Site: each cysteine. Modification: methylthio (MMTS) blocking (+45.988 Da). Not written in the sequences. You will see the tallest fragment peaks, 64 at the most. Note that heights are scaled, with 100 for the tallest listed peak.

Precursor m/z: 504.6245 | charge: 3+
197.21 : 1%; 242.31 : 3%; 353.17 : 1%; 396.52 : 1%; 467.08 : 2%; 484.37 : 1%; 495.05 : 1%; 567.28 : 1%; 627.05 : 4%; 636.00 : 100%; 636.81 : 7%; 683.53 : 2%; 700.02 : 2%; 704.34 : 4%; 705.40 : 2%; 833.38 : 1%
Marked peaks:
242.31: b2
627.05: y11-H2O²⁺
636.00: y11²⁺
683.53: b12²⁺
704.34: y6
705.40: y6 iso1
833.38: y7
Proposed sequence: IKPLNLEGYSIHK
Estimated probability: 0.99
Mods: none
Intensity explained: 87%
Bond coverage: 4 of 12
Protein match: Troponin T (BEMITA_LOCUS5812, A0A9P0C9B1)
Position in protein: 164-176
Organism: Bemisia tabaci

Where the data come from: Biological source: Bemisia tabaci. Experimental condition: material: whole adult insects; medium: cotton seedlings. Enzymatic digestion was performed using trypsin. Analysis was carried out on LTQ Orbitrap Velos. Expect fragment mass errors of up to 0.5 m/z.